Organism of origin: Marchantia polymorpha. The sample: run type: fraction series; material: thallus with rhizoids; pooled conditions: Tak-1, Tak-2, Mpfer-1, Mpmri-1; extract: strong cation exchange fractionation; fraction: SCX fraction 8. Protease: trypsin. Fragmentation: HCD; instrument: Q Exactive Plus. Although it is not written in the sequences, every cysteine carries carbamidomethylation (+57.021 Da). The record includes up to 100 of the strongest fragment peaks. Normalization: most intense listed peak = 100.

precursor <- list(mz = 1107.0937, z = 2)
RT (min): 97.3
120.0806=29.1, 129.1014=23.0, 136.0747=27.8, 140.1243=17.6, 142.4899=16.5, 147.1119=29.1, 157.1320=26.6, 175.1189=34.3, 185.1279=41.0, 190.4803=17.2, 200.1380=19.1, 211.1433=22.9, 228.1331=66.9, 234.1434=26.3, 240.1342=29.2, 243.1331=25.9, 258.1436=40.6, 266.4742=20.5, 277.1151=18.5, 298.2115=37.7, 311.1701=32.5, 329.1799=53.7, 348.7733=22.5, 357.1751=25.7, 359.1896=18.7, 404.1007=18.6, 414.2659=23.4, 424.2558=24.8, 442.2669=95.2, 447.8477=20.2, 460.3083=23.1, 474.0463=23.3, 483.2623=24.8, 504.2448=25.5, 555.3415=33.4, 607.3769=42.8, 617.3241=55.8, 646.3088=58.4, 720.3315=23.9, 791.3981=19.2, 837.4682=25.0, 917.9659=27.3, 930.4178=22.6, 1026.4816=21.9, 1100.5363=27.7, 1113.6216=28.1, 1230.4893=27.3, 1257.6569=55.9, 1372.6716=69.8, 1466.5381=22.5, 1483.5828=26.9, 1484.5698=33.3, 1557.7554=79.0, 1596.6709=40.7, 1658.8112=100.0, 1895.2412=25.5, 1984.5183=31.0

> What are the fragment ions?
Imm-F (120.0806), y1-H2O (129.1014), Imm-Y (136.0747), y1 (147.1119), a2 (157.1320), b2 (185.1279), y2 (234.1434), internal ISG-H2O (240.1342), internal ISG (258.1436), b3 (298.2115), internal GITG (329.1799), internal SGIT (359.1896), a5 (414.2659), b5-H2O (424.2558), b5 (442.2669), y4 (460.3083), b6 (555.3415), y5 (607.3769), y7 (837.4682), b12 (1100.5363), y9 (1113.6216), y11 (1257.6569), y12 (1372.6716), y14 (1557.7554), y15 (1658.8112)

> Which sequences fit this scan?
ALISGITGQDGSYLTEFLLSK, 0.99

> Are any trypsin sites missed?
No, none.

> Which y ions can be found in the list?
y1, y2, y4, y5, y7, y9, y11, y12, y14 and y15.

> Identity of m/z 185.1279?
The annotation at m/z 185.1279 is b2, which stands for the first 2 residues (AL), charge 1+.